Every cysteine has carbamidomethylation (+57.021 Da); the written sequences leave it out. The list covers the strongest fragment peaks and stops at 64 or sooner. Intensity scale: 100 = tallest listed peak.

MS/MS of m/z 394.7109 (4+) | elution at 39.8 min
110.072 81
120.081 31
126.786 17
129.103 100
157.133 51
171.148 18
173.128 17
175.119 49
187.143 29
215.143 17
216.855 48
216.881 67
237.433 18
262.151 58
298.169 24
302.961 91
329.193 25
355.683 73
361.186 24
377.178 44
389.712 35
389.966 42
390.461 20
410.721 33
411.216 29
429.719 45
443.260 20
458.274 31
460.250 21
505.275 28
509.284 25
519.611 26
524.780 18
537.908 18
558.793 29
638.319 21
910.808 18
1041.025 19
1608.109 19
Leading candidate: RTSIHDFLTKDSR
Match confidence: 99%
Other possibilities: none in contention
Modifications: none
Monoisotopic mass: 1574.8165 Da
Precursor mass error: -1.3 ppm
Cleavages seen: 8 of 12
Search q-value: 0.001
Measured neutral mass: 1574.814 Da
Order not shown by the fragments: R1-S3, F7-T9
What each peak is: 110.072 [H immonium]; 120.081 [F immonium]; 175.119 [y1]; 262.151 [y2]; 298.169 [b5++]; 355.683 [b6++]; 377.178 [y3]; 390.461 [precursor-NH3++++]; 411.216 [y10+++]; 458.274 [b4]; 505.275 [y4]

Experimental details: organism=Homo sapiens. Cleavage enzyme: trypsin. Instrument used: Q Exactive HF. Fragmentation used: HCD.